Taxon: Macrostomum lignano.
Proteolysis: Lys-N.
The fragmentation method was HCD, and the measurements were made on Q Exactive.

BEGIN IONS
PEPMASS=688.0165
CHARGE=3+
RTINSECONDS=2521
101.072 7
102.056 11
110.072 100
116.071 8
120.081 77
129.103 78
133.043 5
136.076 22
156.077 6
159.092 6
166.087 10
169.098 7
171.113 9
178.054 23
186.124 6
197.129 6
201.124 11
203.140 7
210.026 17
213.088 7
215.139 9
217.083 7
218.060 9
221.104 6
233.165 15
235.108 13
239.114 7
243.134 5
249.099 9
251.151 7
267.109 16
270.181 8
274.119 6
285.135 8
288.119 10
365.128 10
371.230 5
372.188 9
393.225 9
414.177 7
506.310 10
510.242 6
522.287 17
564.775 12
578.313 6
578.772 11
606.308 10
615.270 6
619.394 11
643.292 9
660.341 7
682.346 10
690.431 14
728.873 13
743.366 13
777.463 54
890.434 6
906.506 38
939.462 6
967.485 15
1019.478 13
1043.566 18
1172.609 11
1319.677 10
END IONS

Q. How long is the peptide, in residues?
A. Length: 17 residues.

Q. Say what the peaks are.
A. [(393.225, "y3 +RFA"), (506.310, "y4 +I"), (619.394, "y5 +L"), (690.431, "y6 +A"), (777.463, "y7 +S"), (906.506, "y8 +E"), (1043.566, "y9 +H"), (522.287, "y9^2"), (1172.609, "y10 +E"), (1319.677, "y11 +F"), (660.341, "y11^2"), (728.873, "y12^2 +H"), (186.124, "b2 +KG"), (606.308, "b5 +C[Carbamidomethyl]FL"), (743.366, "b6 +H"), (372.188, "b6^2"), (890.434, "b7 +F"), (1019.478, "b8 +E"), (510.242, "b8^2"), (578.772, "b9^2 +H"), (643.292, "b10^2 +E"), (169.098, "b2-17"), (578.313, "a5"), (682.346, "precursor-17^3"), (217.083, "internal-ES"), (218.060, "internal-GC[Carbamidomethyl]"), (239.114, "internal-EH-28"), (249.099, "internal-EH-18"), (251.151, "internal-LH"), (267.109, "internal-EH"), (285.135, "internal-HF"), (288.119, "internal-ESA"), (365.128, "internal-GC[Carbamidomethyl]F"), (414.177, "internal-HFE"), (102.056, "immonium E"), (110.072, "immonium H"), (120.081, "immonium F"), (133.043, "immonium C(cam)")]

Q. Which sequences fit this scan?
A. KGC[Carbamidomethyl]FLHFEHESALIRFA
Probability: 99%

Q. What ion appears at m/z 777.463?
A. The ion observed at m/z 777.463 is y7. It represents the last 7 residues (SALIRFA), charge 1+.